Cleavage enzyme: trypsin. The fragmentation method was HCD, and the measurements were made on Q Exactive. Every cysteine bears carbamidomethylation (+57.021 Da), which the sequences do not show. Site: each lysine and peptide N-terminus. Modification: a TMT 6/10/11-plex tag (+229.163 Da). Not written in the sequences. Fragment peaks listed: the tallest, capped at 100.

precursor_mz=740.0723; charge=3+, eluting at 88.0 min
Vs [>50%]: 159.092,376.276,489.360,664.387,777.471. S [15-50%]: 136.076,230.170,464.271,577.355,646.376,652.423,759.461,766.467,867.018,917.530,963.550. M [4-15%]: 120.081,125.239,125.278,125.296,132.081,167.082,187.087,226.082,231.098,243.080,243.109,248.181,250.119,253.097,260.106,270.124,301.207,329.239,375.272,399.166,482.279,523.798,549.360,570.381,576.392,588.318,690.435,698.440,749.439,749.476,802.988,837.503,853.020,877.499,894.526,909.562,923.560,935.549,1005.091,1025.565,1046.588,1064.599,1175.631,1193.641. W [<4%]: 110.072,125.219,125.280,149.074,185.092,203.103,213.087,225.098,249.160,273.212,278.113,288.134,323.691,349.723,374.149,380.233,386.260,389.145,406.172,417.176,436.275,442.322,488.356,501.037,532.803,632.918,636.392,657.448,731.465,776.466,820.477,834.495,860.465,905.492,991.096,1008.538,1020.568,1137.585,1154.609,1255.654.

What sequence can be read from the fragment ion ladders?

The 3+ precursor ion, m/z 740.0723, has neutral mass 2217.195 Da.

y ladder as read from the C-terminus, with water plus a proton (19.018) as the base:
y1 376.276: +357.258 = K(+229.16)
y2 489.360: +113.084 = L/I
y3 652.423: +163.063 = Y
y4 766.467: +114.044 = N
y5 894.526: +128.059 = Q
y6 1025.565: +131.039 = M
y7 1154.609: +129.044 = E
y8 1255.654: +101.045 = T
The gap from the last y ion to the whole peptide (MH+) is 962.55, which corresponds to a gap, not read here

Starting from a proton (1.007), the b series reads from the N-terminus:
b1 301.207: +300.200 = A with the terminal +229.16
b2 464.271: +163.064 = Y
b3 577.355: +113.084 = L/I
b4 664.387: +87.032 = S
b5 777.471: +113.084 = L/I
b6 963.550: +186.079 = W
b7 1064.599: +101.049 = T
b8 1193.641: +129.042 = E

The matched peptide is AYLSIWTEMQNYIK, calculated mass 2217.191 Da. Caveat: nothing in these steps tells L from I.

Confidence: 99%
Fragment matches: 376.276 [y1], 489.360 [y2], 652.423 [y3], 766.467 [y4], 894.526 [y5], 1025.565 [y6], 1154.609 [y7], 1255.654 [y8], 301.207 [b1], 464.271 [b2], 577.355 [b3], 664.387 [b4], 777.471 [b5], 963.550 [b6], 1064.599 [b7], 1193.641 [b8], 749.439 [y4-NH3], 877.499 [y5-NH3], 1008.538 [y6-NH3], 1137.585 [y7-NH3], 646.376 [b4-H2O], 759.461 [b5-H2O], 1046.588 [b7-H2O], 1175.631 [b8-H2O], 273.212 [a1], 436.275 [a2], 549.360 [a3], 636.392 [a4], 749.476 [a5], 935.549 [a6], 203.103 [internal-TE-CO], 213.087 [internal-TE-H2O], 231.098 [internal-TE], 243.109 [internal-QN], 250.119 [internal-NY-CO], 260.106 [internal-MQ], 270.124 [internal-WT-H2O], 278.113 [internal-NY], 288.134 [internal-WT], 374.149 [internal-MQN], 399.166 [internal-WTE-H2O], 406.172 [internal-QNY], 417.176 [internal-WTE], 136.076 [imm(Y)], 159.092 [imm(W)], 230.170 [intact tag]